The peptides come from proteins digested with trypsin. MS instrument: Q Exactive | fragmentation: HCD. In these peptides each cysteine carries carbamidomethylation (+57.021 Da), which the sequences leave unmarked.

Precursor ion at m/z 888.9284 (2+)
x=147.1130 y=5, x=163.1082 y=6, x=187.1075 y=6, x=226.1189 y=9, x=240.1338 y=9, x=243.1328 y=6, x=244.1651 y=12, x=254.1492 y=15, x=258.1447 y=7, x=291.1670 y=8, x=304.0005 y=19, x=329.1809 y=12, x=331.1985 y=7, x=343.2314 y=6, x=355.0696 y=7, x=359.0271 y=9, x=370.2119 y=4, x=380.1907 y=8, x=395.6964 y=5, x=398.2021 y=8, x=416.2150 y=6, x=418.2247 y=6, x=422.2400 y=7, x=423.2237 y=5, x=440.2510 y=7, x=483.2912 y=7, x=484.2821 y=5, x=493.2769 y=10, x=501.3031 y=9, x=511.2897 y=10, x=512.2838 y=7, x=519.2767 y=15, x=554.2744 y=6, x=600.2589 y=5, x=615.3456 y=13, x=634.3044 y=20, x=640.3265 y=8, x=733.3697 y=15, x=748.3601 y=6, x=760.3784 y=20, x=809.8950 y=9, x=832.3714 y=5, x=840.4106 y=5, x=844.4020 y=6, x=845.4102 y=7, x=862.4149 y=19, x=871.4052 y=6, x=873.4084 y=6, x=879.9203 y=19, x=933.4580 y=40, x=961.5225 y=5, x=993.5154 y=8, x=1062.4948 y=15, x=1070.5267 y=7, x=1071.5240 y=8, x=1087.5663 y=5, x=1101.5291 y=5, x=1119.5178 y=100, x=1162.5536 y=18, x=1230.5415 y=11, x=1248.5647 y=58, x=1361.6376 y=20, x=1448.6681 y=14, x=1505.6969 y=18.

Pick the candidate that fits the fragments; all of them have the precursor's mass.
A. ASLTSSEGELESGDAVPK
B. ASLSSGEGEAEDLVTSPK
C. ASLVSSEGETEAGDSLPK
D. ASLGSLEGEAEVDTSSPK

Result: D, ASLGSLEGEAEVDTSSPK.

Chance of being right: 99%
Peak identities:
y1 +K: 147.1130
y2 +P: 244.1651
y3 +S: 331.1985
y4 +S: 418.2247
y5 +T: 519.2767
y6 +D: 634.3044
y7 +V: 733.3697
y8 +E: 862.4149
y9 +A: 933.4580
y10 +E: 1062.4948
y11 +G: 1119.5178
y12 +E: 1248.5647
y13 +L: 1361.6376
y14 +S: 1448.6681
y15 +G: 1505.6969
y16^2 +L: 809.8950
b4: 329.1809
b5 +S: 416.2150
b9: 844.4020
y12-H2O: 1230.5415
b3-H2O: 254.1492
b5-H2O: 398.2021
b6-H2O: 511.2897
b7-H2O: 640.3265
parent-H2O^2: 879.9203
internal SLG-H2O: 240.1338
internal LE: 243.1328
internal SLG: 258.1447
b9 isotope: 845.4102